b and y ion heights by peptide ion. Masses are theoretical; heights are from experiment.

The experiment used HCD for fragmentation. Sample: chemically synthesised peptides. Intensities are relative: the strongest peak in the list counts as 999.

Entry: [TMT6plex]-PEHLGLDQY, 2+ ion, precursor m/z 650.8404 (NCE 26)
182.081	30	y1
310.140	130	y2
353.708	90	b4²⁺
382.219	330	b5²⁺
425.167	70	y3
438.761	170	b6²⁺
456.266	100	b2
496.274	999	b7²⁺
560.303	869	b8²⁺
593.324	340	b3
595.272	30	y5
706.409	220	b4
708.356	40	y6
763.430	140	b5
845.415	20	y7
876.514	130	b6
991.541	200	b7

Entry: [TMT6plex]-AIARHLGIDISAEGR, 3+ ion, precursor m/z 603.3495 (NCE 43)
175.119	909	y1
181.095	40	y3²⁺
232.140	849	y2
301.207	619	b1
321.218	140	b4²⁺
361.183	100	y3
389.748	70	b5²⁺
414.291	599	b2
432.220	120	y4
474.801	200	b7²⁺
485.328	350	b3
519.252	180	y5
531.343	70	b8²⁺
588.856	999	b9²⁺
632.336	679	y6
641.430	60	b4
645.398	50	b10²⁺
688.914	50	b11²⁺
747.363	190	y7
860.447	70	y8
917.469	340	y9
948.594	50	b7
1030.553	180	y10
1167.612	140	y11
1176.705	40	b9

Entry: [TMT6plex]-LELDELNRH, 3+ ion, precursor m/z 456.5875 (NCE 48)
156.077	410	y1
312.178	40	y2
343.254	829	b1
426.221	160	y3
472.297	999	b2
539.305	70	y4
585.381	110	b3
668.347	30	y5
700.408	260	b4
783.374	10	y6
829.450	10	b5

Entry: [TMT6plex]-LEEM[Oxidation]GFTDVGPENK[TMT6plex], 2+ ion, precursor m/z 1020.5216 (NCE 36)
343.254	410	b1
376.276	420	y1
472.297	529	b2
490.319	460	y2
601.339	549	b3
618.327	20	y9²⁺
619.361	30	y3
716.414	500	y4
748.375	80	b4
773.435	999	y5
805.396	50	b5
872.504	769	y6
987.531	310	y7
1053.512	30	b7
1088.578	240	y8
1168.539	250	b8
1235.647	80	y9
1267.608	80	b9
1292.668	220	y10
1324.629	50	b10
1550.725	10	b12
1664.768	10	b13

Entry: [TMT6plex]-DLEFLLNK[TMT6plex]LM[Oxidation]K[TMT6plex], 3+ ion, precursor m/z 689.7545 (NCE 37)
345.197	999	b1
376.276	699	y1
458.281	350	b2
497.330	100	y4²⁺
523.311	250	y2
554.352	150	y5²⁺
587.324	949	b3
610.894	200	y6²⁺
636.395	250	y3
667.436	150	y7²⁺
716.434	999	b8²⁺
734.392	699	b4
740.970	200	y8²⁺
772.976	749	b9²⁺
805.491	100	y9²⁺
846.494	200	b10²⁺
847.476	749	b5
862.033	150	y10²⁺
960.560	549	b6
1074.603	250	b7
1107.696	100	y5
1691.981	150	b10

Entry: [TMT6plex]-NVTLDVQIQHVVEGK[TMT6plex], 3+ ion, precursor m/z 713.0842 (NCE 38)
331.208	20	y4²⁺
344.213	70	b1
376.276	290	y1
433.297	450	y2
443.282	110	b2
449.271	110	y6²⁺
544.329	190	b3
562.340	470	y3
657.413	130	b4
661.408	999	y4
683.406	60	y10²⁺
689.388	230	b10²⁺
738.922	70	b11²⁺
760.477	460	y5
772.440	749	b5
788.456	50	b12²⁺
871.509	320	b6
897.536	270	y6
999.567	460	b7
1025.594	60	y7
1112.651	150	b8
1138.678	20	y8
1240.710	180	b9
1266.737	20	y9

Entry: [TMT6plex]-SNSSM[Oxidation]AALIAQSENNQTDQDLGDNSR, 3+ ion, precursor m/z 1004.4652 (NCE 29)
175.119	180	y1
262.151	180	y2
317.202	60	b1
376.194	539	y3
431.245	50	b2
491.221	180	y4
518.277	60	b3
548.242	749	y5
605.309	130	b4
661.326	529	y6
752.345	160	b5
776.353	370	y7
823.382	270	b6
894.419	899	b7
904.412	320	y8
1007.503	999	b8
1019.439	210	y9
1120.587	669	b9
1191.624	310	b10
1248.545	120	y11
1319.683	120	b11
1362.588	90	y12
1476.631	130	y13
1535.757	70	b13
1605.674	70	y14
1692.706	120	y15

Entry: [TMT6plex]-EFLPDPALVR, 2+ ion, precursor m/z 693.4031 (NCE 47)
175.119	529	y1
274.187	70	y2
359.213	779	b1
387.271	40	y3
458.309	20	y4
506.281	579	b2
555.361	999	y5
619.365	330	b3
716.418	10	b4
831.445	310	b5
999.535	20	b7

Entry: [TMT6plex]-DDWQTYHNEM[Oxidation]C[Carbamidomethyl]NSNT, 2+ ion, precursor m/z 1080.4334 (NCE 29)
234.108	20	y2
321.140	20	y3
345.197	280	b1
435.183	30	y4
460.224	999	b2
588.270	170	b7²⁺
595.214	110	y5
645.291	330	b8²⁺
646.303	230	b3
709.812	579	b9²⁺
742.249	70	y6
774.362	519	b4
783.330	370	b10²⁺
863.345	230	b11²⁺
871.292	40	y7
875.410	549	b5
920.367	460	b12²⁺
963.883	260	b13²⁺
985.335	70	y8
1020.904	589	b14²⁺
1038.473	789	b6
1122.394	230	y9
1175.532	569	b7
1285.457	70	y10
1289.575	220	b8
1386.505	60	y11
1418.617	200	b9
1565.653	60	b10
1700.643	40	y13

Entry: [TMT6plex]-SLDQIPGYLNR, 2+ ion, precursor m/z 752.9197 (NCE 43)
175.119	470	y1
289.162	90	y2
317.202	440	b1
402.246	50	y3
430.286	150	b2
545.313	999	b3
565.309	40	y4
622.331	40	y5
673.372	769	b4
719.383	400	y6
786.456	280	b5
832.468	70	y7
883.509	10	b6
940.530	70	b7
960.526	250	y8
1075.553	70	y9
1103.593	20	b8
1188.637	40	y10

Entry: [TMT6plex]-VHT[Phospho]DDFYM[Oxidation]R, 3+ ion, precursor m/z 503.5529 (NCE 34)
175.119	230	y1
233.652	559	b2²⁺
243.112	20	y3²⁺
316.647	40	y4²⁺
322.154	120	y2
324.159	90	b3²⁺
329.239	869	b1
381.673	250	b4²⁺
439.186	500	b5²⁺
466.298	999	b2
485.218	370	y3
512.721	50	b6²⁺
632.286	290	y4
747.313	170	y5
862.340	110	y6
877.365	20	b5